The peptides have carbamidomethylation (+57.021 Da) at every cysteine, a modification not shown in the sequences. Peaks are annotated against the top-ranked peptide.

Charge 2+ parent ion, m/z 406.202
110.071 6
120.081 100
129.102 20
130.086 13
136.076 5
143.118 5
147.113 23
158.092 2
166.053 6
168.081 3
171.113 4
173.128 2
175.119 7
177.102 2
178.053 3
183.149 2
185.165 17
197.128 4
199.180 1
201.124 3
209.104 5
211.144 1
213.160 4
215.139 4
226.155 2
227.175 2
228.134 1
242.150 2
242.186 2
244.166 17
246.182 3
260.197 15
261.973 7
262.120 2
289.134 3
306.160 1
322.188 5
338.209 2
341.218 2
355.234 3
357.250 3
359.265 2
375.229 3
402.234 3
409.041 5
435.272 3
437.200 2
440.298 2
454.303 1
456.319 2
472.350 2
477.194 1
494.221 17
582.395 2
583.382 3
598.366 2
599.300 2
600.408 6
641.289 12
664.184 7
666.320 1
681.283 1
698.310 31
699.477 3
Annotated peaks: y1 +R = 175.119, y2 +M = 306.160, y3 +M = 437.200, y4 +G = 494.221, y5 +F = 641.289, y6 +G = 698.310, b2 +LG = 171.113, y1-17 = 158.092, y2-17 = 289.134, y4-17 = 477.194, y6-17 = 681.283, a2 = 143.118, int(GFG) = 262.120, immonium F = 120.081
Best match: LGFGMMR
Probability correct: 99%
Backbone bonds with an ion: 6 of 6

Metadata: For digestion, trypsin was used. Recorded with HCD fragmentation (instrument: Orbitrap Exploris 480).